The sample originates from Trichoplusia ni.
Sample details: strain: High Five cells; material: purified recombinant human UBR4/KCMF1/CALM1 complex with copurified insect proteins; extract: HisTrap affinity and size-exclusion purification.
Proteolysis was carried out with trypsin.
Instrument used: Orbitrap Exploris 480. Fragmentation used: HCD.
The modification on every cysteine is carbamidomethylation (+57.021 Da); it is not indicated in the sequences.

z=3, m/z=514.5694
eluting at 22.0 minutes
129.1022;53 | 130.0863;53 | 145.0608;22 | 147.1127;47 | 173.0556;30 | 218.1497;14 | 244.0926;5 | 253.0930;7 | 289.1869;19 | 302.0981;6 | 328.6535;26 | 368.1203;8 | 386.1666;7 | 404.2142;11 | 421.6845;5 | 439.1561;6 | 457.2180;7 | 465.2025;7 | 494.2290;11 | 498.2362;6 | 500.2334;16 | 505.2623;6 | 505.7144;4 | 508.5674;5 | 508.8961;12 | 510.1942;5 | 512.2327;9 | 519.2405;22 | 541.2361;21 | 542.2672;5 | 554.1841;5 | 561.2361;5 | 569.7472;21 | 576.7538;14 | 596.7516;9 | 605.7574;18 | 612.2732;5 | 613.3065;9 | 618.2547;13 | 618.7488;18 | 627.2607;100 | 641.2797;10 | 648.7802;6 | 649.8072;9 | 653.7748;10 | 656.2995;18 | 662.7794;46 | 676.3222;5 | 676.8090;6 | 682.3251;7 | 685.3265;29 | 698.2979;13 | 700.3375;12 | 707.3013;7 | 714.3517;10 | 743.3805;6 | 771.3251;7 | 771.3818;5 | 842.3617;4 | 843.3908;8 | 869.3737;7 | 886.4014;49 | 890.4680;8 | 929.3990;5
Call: (carb)-EAARAASADHDDAAK, probability 90%
Modified residues: carbamylation on the N-terminus; Molecular formula: C60H96N22O26; Calculated mass: 1540.6866 Da; Matched intensity: 81%; Backbone bonds with an ion: 12 of 14; Neutral mass: 1540.686 Da
Labelled peaks:
147.1127	y1
218.1497	y2
289.1869	y3
404.2142	y4
519.2405	y5
656.2995	y6
328.6535	y6^2
771.3251	y7
386.1666	y7^2
842.3617	y8
421.6845	y8^2
929.3990	y9
465.2025	y9^2
649.8072	y13^2
685.3265	y14^2
457.2180	y14^3
173.0556	b1
244.0926	b2
542.2672	b5
613.3065	b6
700.3375	b7
886.4014	b9
512.2327	b10^2
569.7472	b11^2
627.2607	b12^2
662.7794	b13^2
698.2979	b14^2
129.1022	y1-H2O
130.0863	y1-NH3
676.3222	y14-H2O^2
676.8090	y14-NH3^2
682.3251	b7-H2O
869.3737	b9-NH3
561.2361	b11-NH3^2
618.2547	b12-H2O^2
618.7488	b12-NH3^2
653.7748	b13-H2O^2
145.0608	a1
508.5674	parent-H2O^3
508.8961	parent-NH3^3
253.0930	int(DH)
302.0981	int(DDA)
368.1203	int(DHD)
439.1561	int(ADHD)